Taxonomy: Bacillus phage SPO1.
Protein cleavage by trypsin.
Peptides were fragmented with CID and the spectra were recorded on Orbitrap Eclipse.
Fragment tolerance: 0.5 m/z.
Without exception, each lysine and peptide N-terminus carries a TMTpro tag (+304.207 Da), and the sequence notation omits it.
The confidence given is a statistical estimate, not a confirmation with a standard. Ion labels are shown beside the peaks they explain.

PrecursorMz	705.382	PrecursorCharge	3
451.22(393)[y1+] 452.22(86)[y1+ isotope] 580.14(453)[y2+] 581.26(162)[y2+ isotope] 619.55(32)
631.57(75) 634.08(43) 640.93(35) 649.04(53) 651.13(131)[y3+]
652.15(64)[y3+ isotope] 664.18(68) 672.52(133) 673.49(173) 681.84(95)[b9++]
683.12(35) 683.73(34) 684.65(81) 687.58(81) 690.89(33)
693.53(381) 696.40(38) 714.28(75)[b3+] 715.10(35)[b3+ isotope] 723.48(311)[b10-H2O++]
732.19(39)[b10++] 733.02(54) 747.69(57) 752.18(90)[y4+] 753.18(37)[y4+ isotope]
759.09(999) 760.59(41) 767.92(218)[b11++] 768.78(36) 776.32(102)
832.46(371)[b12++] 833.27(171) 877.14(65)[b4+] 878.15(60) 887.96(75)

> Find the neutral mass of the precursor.
With 1.00728 as the proton mass, (m/z − 1.00728) × 3 = 2113.124 Da.

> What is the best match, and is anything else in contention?
YVFYPADTTTAEK
Estimated probability: 0.99